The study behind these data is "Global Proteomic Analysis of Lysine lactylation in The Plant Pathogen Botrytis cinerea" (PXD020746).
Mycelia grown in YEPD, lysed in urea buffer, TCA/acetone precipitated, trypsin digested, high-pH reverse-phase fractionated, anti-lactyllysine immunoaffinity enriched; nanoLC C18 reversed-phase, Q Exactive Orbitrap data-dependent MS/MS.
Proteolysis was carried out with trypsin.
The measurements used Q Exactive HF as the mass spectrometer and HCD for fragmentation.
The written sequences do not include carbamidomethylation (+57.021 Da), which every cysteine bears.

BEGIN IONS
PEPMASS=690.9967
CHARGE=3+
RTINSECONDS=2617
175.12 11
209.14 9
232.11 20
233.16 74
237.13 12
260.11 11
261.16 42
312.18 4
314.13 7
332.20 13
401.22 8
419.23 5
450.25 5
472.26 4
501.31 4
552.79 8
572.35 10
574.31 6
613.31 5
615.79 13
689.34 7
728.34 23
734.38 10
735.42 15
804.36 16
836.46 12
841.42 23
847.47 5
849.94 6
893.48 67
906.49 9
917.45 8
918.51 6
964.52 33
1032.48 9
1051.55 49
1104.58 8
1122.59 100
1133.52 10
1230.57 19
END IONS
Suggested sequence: HVVNYDLPTDIDDYVHR
Match probability: 0.90
Formula: C92H135N25O30 | Theoretical neutral mass: 2069.9807 Da | Cleavages seen: 13 of 16 | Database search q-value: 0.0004 | Neutral mass: 2069.968 Da | Residues whose order the peaks leave open: H1-V2, V3-N4, Y14-V15
Matched peaks: 175.12 (y1) | 209.14 (a2) | 237.13 (b2) | 312.18 (y2) | 314.13 (PTD internal) | 450.25 (b4) | 574.31 (y4) | 613.31 (b5) | 615.79 (y10++) | 689.34 (y5) | 728.34 (b6) | 804.36 (y6) | 841.42 (b7) | 917.45 (y7) | 1032.48 (y8) | 1133.52 (y9) | 1230.57 (y10)
Further peaks fit a co-eluting peptide: FIASAGTYANLVR, charge 2, m/z 691.88; its peaks: 261.16 (b2) | 332.20 (b3) | 419.23 (b4) | 501.31 (y4) | 572.35 (y5) | 735.42 (y6) | 836.46 (y7) | 893.48 (y8) | 964.52 (y9) | 1051.55 (y10) | 1122.59 (y11)